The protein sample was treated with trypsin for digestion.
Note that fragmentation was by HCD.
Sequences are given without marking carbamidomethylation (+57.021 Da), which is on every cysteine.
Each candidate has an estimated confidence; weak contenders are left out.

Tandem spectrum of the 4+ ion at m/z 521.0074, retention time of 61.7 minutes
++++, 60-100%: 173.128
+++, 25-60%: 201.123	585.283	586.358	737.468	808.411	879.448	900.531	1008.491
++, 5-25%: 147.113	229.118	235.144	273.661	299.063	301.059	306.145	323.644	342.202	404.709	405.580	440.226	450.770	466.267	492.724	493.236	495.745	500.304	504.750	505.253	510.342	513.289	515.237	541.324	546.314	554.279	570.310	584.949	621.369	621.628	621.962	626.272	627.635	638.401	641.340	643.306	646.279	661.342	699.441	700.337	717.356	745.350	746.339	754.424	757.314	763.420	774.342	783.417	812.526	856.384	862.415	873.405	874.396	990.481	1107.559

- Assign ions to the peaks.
  * 147.113 = y1 +K
* 546.314 = y4 +RWG
* 273.661 = y4 2+
* 661.342 = y5 +D
* 808.411 = y6 +F
* 404.709 = y6 2+
* 879.448 = y7 +A
* 440.226 = y7 2+
* 1008.491 = y8 +E
* 504.750 = y8 2+
* 1107.559 = y9 +V
* 554.279 = y9 2+
* 584.949 = y14 3+
* 627.635 = y15 3+ +Q
* 201.123 = b2 +SL
* 862.415 = y7-NH3
* 990.481 = y8-H2O
* 495.745 = y8-H2O 2+
* 173.128 = a2
* 229.118 = internal VE
* 515.237 = internal PRCT
* 646.279 = internal PRCTM
* 745.350 = internal PRCTMV
* 505.253 = y8 2+ M+1
* 585.283 = y14 3+ M+1

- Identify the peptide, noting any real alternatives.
  SLQPRCTMVEAFDRWGK
Certainty: confident, 98%